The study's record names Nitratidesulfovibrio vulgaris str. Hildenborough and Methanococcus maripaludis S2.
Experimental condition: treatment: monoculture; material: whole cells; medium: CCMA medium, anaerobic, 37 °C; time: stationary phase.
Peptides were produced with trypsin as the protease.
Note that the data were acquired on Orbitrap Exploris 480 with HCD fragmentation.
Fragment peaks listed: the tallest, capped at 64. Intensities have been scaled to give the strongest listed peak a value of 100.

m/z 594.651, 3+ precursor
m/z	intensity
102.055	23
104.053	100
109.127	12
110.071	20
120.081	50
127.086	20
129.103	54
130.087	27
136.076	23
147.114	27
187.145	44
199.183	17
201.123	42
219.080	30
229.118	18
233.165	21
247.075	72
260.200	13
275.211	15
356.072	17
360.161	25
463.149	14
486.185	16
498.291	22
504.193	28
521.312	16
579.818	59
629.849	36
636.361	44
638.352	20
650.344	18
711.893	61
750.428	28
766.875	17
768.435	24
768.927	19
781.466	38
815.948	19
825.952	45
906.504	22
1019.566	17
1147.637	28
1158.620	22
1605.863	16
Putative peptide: MDIFQQLQKEFNLK
Match confidence: high
Elemental formula: C81H128N20O23S; Backbone bonds with an ion: 10 of 13; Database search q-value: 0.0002; Protein's organism: Methanococcus maripaludis; Measured neutral mass: 1780.931 Da
What each peak is:
104.053 M immonium
247.075 b2
711.893 y11(2+)
129.103 y1-18
120.081 F immonium
825.952 y13(2+)
201.123 DI-28 internal
629.849 y10-17(2+)
219.080 a2
1147.637 y9
130.087 y1-17
147.114 y1
360.161 b3
768.435 y12(2+)
102.055 E immonium
906.504 y7
638.352 y10(2+)
650.344 y5
229.118 DI internal
521.312 y4
260.200 y2